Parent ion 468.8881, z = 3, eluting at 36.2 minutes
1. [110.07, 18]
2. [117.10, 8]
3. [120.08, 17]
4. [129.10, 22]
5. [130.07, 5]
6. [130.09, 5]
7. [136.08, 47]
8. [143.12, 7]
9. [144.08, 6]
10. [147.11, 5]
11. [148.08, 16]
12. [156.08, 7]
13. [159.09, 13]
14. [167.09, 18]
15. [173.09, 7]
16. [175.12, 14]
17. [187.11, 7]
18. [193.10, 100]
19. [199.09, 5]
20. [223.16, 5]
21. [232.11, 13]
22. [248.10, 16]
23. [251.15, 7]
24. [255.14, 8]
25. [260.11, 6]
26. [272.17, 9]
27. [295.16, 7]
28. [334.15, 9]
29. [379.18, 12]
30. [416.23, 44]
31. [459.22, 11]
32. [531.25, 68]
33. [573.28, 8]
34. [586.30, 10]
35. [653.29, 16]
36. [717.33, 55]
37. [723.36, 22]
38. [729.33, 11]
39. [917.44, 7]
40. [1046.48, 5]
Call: VC(+57.02)VEH(+57.02)HTFYR
ID confidence: fairly confident
Elemental formula: C62H89N19O17S
Error: +1.4 ppm
Source protein: Protein 4.1 (EPB41L2, A0A3Q1LWK1)
Position in protein: 475-484
Precursor neutral mass: 1403.642 Da
Peak assignments:
| m/z | ion |
|---|---|
| 175.12 | y1 |
| 586.30 | y4 |
| 723.36 | y5 |
| 917.44 | y6 |
| 459.22 | y6(2+) |
| 1046.48 | y7 |
| 573.28 | y8(2+) |
| 653.29 | y9(2+) |
| 260.11 | b2 |
| 232.11 | a2 |
| 110.07 | H immonium |
| 120.08 | F immonium |
| 136.08 | Y immonium |

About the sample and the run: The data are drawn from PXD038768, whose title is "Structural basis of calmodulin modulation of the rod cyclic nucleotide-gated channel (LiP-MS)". Source organism: Bos taurus. Recorded for this sample: material: rod outer segment membranes. Proteins were subjected to digestion with trypsin. Spectra were acquired by HCD fragmentation; the instrument was Orbitrap Exploris 480.